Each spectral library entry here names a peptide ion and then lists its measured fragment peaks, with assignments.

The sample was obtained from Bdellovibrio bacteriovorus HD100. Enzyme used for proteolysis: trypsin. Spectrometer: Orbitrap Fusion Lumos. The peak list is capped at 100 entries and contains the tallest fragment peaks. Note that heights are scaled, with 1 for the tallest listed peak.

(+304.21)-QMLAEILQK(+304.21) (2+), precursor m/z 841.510
(226.822,0.750);(230.170,0.224);(232.177,0.150);(233.180,0.157);(243.384,0.069)
(304.161,0.066);(305.214,0.220) <whole tag>;(323.226,0.074);(367.023,0.051);(388.288,0.157)
(405.279,0.064) <a1>;(418.298,0.093);(420.242,0.191);(433.272,0.407) <b1>;(451.320,0.541) <y1>
(477.009,0.063);(499.561,0.056);(508.340,0.351);(536.322,0.107) <a2>;(564.314,0.279) <b2>
(564.403,0.079);(579.378,0.376) <y2>;(605.394,0.104);(621.425,0.250);(631.333,0.085)
(649.346,0.175);(649.406,0.070) <a3>;(677.398,0.305) <b3>;(684.911,0.151);(692.463,0.357) <y3>
(718.975,0.056);(741.454,0.169);(745.370,0.072);(748.435,0.245) <b4>;(751.986,0.083)
(755.449,0.066);(762.432,0.296);(805.547,0.154) <y4>;(807.504,0.237);(819.498,0.098)
(832.998,0.154) <prec-NH3²⁺>;(846.962,0.072);(875.512,0.428);(877.477,0.630) <b5>;(920.591,0.178)
(921.505,0.066);(934.595,0.100) <y5>;(962.565,0.081) <a6>;(990.563,0.444) <b6>;(1005.625,0.201) <y6>
(1061.594,0.169);(1103.644,0.343) <b7>;(1118.717,0.079) <y7>;(1156.078,0.076);(1174.681,0.163)
(1230.742,0.074);(1231.715,0.253) <b8>;(1249.742,0.183) <y8>;(1262.774,0.069);(1368.808,0.130)
(1449.831,0.076);(1450.849,0.105);(1503.853,0.103);(1508.858,0.093);(1520.880,0.967)
(1521.877,1.000);(1525.890,0.451)
Chance of being right: 0.99

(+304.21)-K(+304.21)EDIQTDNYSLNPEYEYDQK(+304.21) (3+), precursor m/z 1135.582
(226.793,0.041);(226.802,0.075);(226.825,1.000);(227.103,0.133) <PE internal>;(230.170,0.099)
(236.930,0.052);(247.555,0.047);(305.215,0.073) <whole tag>;(314.992,0.054);(346.784,0.051)
(388.289,0.083);(451.320,0.356) <y1>;(490.795,0.060);(491.296,0.360) <b3²⁺>;(519.207,0.058) <PEYE internal>
(520.214,0.078);(542.535,0.040);(547.837,0.103) <b4²⁺>;(561.369,0.061) <y2-H2O>;(562.351,0.154) <y2-NH3>
(577.380,0.059);(579.379,0.526) <y2>;(611.870,0.220) <b5²⁺>;(633.253,0.043);(662.391,0.065) <b6²⁺>
(670.904,0.056);(688.340,0.105) <y8²⁺>;(688.841,0.129) <y8²⁺ 13C>;(694.404,0.355) <y3>;(697.807,0.048)
(719.907,0.361) <b7²⁺>;(745.189,0.052);(745.272,0.081);(762.935,0.106);(776.429,0.055)
(776.925,0.404) <b8²⁺>;(777.428,0.614) <b8²⁺ 13C>;(844.461,0.214);(857.469,0.384) <y4>;(858.460,0.580) <b9²⁺>
(892.969,0.296) <b10-H2O²⁺>;(893.468,0.382) <b10-NH3²⁺>;(901.975,0.349) <b10²⁺>;(902.474,0.584) <b10²⁺ 13C>;(949.508,0.131) <b11-H2O²⁺>
(950.010,0.281) <b11-NH3²⁺>;(959.020,0.136);(981.586,0.124) <b3>;(986.513,0.303) <y5>;(1007.034,0.106) <b12-NH3²⁺>
(1015.539,0.256) <b12²⁺>;(1016.038,0.407) <b12²⁺ 13C>;(1094.679,0.113) <b4>;(1120.576,0.097);(1129.092,0.061)
(1149.578,0.200) <y6>;(1156.162,0.068);(1223.730,0.070);(1278.629,0.069) <y7>;(1358.672,0.072)
(1375.670,0.381) <y8>;(1376.672,0.492) <y8 13C>;(1489.723,0.100) <y9>;(1490.719,0.109) <y9 13C>;(1614.325,0.055)
(1623.306,0.076);(1761.903,0.051);(2180.024,0.054);(2282.523,0.054);(2980.504,0.083)
(2981.042,0.221);(3028.173,0.056)
Chance of being right: 0.99

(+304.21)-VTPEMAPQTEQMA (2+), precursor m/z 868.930
(115.086,0.027);(167.081,0.018);(198.123,0.022) <PQ-CO internal>;(215.085,0.015);(221.096,0.033) <y2>
(226.118,0.199) <PQ internal>;(226.822,0.168);(231.097,0.040) <TE internal>;(240.097,0.023) <EQ-H2O internal>;(243.080,0.017)
(258.108,0.038) <EQ internal>;(260.105,0.017) <QM internal>;(299.171,0.017);(305.215,0.017) <whole tag>;(309.155,0.177) <PQT-H2O internal>
(310.139,0.018);(321.132,0.016);(327.166,0.129) <PQT internal>;(331.142,0.075) <y3-H2O>;(332.127,0.018) <y3-NH3>
(349.155,0.034) <y3>;(359.156,0.082) <QTE internal>;(376.289,0.039) <a1>;(404.284,0.241) <b1>;(412.183,0.024)
(431.740,0.052);(438.198,0.082);(455.224,0.024);(456.209,0.102) <PQTE internal>;(461.308,0.021)
(467.256,0.034);(473.234,0.052);(490.195,0.026) <TEQM internal>;(504.330,0.017);(505.332,0.335) <b2>
(530.228,0.015);(549.230,0.010);(566.253,0.048);(567.241,0.030);(584.266,0.145) <PQTEQ internal>
(621.333,0.023);(630.336,0.012);(639.311,0.014);(655.304,0.010);(697.295,0.011)
(703.432,0.039) <a4>;(715.306,0.020) <PQTEQM internal>;(730.430,0.010);(731.427,0.319) <b4>;(745.342,0.012)
(786.347,0.027) <y7-H2O>;(804.353,0.066) <y7>;(834.473,0.080) <a5>;(861.479,0.012);(862.467,0.477) <b5>
(905.508,0.106) <a6>;(915.496,0.032) <b6-H2O>;(932.503,0.025);(933.503,1.000) <b6>;(945.574,0.015)
(1130.613,0.016) <a8>;(1158.616,0.063) <b8>;(1344.674,0.010);(1388.706,0.016) <b10>;(1545.809,0.011)
Chance of being right: 0.99

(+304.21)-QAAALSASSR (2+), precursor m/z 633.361
(212.102,0.017);(221.643,0.013);(226.812,0.061);(226.828,0.162);(230.170,0.069)
(232.176,0.037);(233.180,0.057);(245.124,0.050) <y2-NH3>;(262.151,0.041) <y2>;(288.177,0.042)
(305.214,0.051) <whole tag>;(310.867,0.014);(314.145,0.016);(323.696,0.040);(332.157,0.050) <y3-NH3>
(349.183,0.026) <y3>;(359.168,0.016);(370.290,0.014);(376.287,0.022);(380.237,0.023)
(404.284,0.036);(405.278,0.076) <a1>;(414.749,0.061);(420.221,0.043) <y4>;(423.753,0.044)
(433.273,0.198) <b1>;(450.267,0.017);(467.242,0.044);(476.317,0.018) <a2>;(490.224,0.031) <y5-NH3>
(504.309,0.090) <b2>;(507.252,0.069) <y5>;(575.346,0.150) <b3>;(597.315,0.017);(599.328,0.020)
(620.334,0.048) <y6>;(624.354,0.146) <prec-H2O²⁺>;(624.792,0.028);(646.383,0.261) <b4>;(691.373,0.072) <y7>
(731.476,0.019) <a5>;(745.281,0.027);(759.469,0.118) <b5>;(762.410,0.137) <y8>;(815.438,0.018) <y9-H2O>
(828.487,0.031) <b6-H2O>;(833.446,0.265) <y9>;(833.542,0.026);(846.501,0.061) <b6>;(862.329,0.061)
(899.532,0.043) <b7-H2O>;(917.539,0.045) <b7>;(961.504,0.068);(1004.569,0.050) <b8>;(1033.545,0.065)
(1036.550,0.107);(1087.567,0.118);(1088.418,0.074);(1089.557,0.062);(1092.574,0.076)
(1093.575,0.097);(1104.460,0.116);(1104.579,0.777);(1105.461,0.373);(1105.579,1.000)
(1109.594,0.707);(1111.594,0.717)
Chance of being right: 0.99